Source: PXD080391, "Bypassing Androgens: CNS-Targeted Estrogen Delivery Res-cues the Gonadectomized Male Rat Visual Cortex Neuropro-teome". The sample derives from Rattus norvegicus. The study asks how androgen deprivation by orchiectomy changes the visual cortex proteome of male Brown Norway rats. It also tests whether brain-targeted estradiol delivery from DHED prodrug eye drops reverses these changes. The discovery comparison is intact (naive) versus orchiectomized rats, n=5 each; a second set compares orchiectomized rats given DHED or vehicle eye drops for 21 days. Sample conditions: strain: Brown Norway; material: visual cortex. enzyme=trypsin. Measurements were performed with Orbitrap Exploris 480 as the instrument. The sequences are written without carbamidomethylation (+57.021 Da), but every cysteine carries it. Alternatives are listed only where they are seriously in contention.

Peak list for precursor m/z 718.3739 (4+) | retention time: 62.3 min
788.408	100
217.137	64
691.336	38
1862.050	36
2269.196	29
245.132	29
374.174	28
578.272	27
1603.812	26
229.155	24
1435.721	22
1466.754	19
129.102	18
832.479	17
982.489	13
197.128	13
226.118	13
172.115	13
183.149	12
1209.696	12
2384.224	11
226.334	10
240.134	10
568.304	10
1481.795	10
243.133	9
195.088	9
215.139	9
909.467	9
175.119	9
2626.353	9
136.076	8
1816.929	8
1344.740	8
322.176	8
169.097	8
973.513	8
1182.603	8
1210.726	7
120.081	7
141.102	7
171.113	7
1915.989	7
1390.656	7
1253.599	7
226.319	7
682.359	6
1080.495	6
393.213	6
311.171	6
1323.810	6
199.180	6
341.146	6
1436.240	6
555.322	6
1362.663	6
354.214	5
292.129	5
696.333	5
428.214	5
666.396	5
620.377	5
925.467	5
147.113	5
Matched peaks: internal-AV 171.11, y1 175.12, internal-HG 195.09, internal-LE-28 215.14, a2 217.14, internal-PQ 226.12, internal-LE 243.13, b2 245.13, internal-DPQ 341.15, internal-PQK 354.21, b3 374.17, y6 578.27, internal-PQKVNV 666.40, y8 788.41, y9 925.47, b19^2+ 973.51, y10 982.49, y12 1182.60, y16 1466.75, y17 1603.81, y19 1816.93, y20 1915.99, y23 2269.20, y24 2384.22, y26 2626.35
Proposed sequence: MLEIDPQKVNVHGGAVSLGHPIGMSGAR
Probability correct: 0.99
Other possibilities: none
Molecular formula: C123H204N38O37S2 | Mass error: -0.9 ppm | Bond coverage: 14 of 27 | Protein's organism: Rattus norvegicus | Observed mass: 2869.466 Da | Stretches of unproven order: M1-L2, P6-K8, N10-V11, G13-V16, S17-L18, P21-I22, G23-A27